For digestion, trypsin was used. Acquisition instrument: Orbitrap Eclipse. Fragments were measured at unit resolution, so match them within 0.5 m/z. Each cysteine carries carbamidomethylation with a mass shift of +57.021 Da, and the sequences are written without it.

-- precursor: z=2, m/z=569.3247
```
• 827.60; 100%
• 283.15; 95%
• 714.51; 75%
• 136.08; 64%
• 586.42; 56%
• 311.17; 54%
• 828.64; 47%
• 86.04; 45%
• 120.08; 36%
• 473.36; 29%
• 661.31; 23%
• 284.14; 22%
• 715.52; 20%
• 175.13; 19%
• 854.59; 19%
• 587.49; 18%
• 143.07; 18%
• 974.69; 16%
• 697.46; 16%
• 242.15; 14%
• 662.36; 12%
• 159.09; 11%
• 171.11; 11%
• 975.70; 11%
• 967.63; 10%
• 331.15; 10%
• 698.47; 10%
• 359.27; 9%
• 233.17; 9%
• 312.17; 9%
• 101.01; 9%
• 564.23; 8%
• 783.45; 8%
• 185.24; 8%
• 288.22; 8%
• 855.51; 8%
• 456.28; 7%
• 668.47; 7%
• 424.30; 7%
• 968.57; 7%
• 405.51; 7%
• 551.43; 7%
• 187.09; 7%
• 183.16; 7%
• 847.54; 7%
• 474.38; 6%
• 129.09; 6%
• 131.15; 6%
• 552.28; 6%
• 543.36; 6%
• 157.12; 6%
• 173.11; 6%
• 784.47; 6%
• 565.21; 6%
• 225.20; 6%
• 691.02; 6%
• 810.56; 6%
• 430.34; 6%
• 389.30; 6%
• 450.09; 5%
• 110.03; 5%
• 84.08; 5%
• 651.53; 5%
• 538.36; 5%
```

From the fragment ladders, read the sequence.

The precursor's neutral mass is 1136.635 Da, given m/z 569.3247 and charge 2+.

Starting from water plus a proton (19.018), the y series reads from the C-terminus:
y1 175.13: +156.11 = R
y2 288.22: +113.09 = L/I
y3 359.27: +71.05 = A
y4 473.36: +114.09 = N
y5 586.42: +113.06 = L/I
y6 714.51: +128.09 = K/Q
y7 827.60: +113.09 = L/I
y8 974.69: +147.09 = F
The whole peptide (MH+) lies 162.95 above the last y ion, matching Y

b-ion series, N-terminus onward, starting at 1.007 (a proton):
b2 311.17: +310.16 = a gap consistent with F + Y, or M(+15.99) + Y
b3 424.30: +113.13 = L/I

The peptide in the match is YFLQLNALR, at 1136.634 Da by calculation. Caveat: nothing in these steps tells L from I or K from Q.

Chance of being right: 99%
Peak assignments: 827.60 -> y7, 283.15 -> a2, 714.51 -> y6, 586.42 -> y5, 311.17 -> b2, 828.64 -> y7 M+1, 86.04 -> imm L/I, 120.08 -> imm F, 473.36 -> y4, 715.52 -> y6 M+1, 175.13 -> y1, 587.49 -> y5 M+1, 974.69 -> y8, 697.46 -> y6-NH3, 975.70 -> y8 M+1, 359.27 -> y3, 288.22 -> y2, 456.28 -> y4-NH3, 424.30 -> b3, 474.38 -> y4 M+1, 157.12 -> y1-H2O, 810.56 -> y7-NH3